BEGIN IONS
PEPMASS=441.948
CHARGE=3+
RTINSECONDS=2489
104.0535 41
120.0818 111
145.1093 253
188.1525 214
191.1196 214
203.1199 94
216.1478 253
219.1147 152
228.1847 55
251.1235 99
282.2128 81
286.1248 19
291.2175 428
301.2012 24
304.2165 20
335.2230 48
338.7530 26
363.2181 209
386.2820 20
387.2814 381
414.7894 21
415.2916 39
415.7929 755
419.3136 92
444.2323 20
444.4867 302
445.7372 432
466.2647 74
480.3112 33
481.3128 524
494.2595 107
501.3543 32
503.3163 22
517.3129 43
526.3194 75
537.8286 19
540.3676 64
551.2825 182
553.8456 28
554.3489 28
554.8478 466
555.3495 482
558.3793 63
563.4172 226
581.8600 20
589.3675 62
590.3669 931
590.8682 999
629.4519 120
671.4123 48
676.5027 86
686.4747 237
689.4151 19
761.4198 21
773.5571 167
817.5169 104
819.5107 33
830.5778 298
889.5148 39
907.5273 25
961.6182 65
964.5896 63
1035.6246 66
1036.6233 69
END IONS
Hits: {"(itraq4)-AFMGPLK(itraq4)K(itraq4)": 0.99}
Modifications: an iTRAQ 4-plex tag on the N-terminus, an iTRAQ 4-plex tag on K7 and an iTRAQ 4-plex tag on K8
Molecular formula: C54[13C]9H106N13[15N]3O12S
Theoretical neutral mass: 1322.8110 Da
Explained intensity: 54%
Bonds covered: 7 of 7
Protein: Large ribosomal subunit protein uL3 (RPL3, P39023)
Species: Homo sapiens
Measured neutral mass: 1322.822 Da
Residues whose order the peaks leave open: none
Peak annotations: 291.2175 y1 +K(itraq4), 563.4172 y2 +K(itraq4), 282.2128 y2^2, 676.5027 y3 +L, 338.7530 y3^2, 773.5571 y4 +P, 387.2814 y4^2, 830.5778 y5 +G, 415.7929 y5^2, 961.6182 y6 +M, 481.3128 y6^2, 554.8478 y7^2 +F, 216.1478 b1 +(itraq4)-A, 363.2181 b2 +F, 494.2595 b3 +M, 551.2825 b4 +G, 761.4198 b6 +PL, 517.3129 b7^2 +K(itraq4), 188.1525 a1, 335.2230 a2, 466.2647 a3, 286.1248 internal-MGP, 540.3676 internal-GPLK(itraq4), 104.0535 immonium M, 120.0818 immonium F, 145.1093 tag ion, 555.3495 y7^2 M+1

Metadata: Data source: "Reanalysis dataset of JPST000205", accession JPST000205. Taxonomy: Homo sapiens. Quantitative proteomics comparing a metastatic clone of the colorectal cancer cell line HCT116 with its non-metastatic parent clone. Samples were iTRAQ 4-plex labelled (metastatic: 116/117. The sample: strain: HCT116; material: cells; health: colorectal cancer; itraq mix: metastatic clone (116, 117) vs non-metastatic parent clone (114, 115). Cleaved with trypsin. Analysis was carried out on LTQ Orbitrap Velos.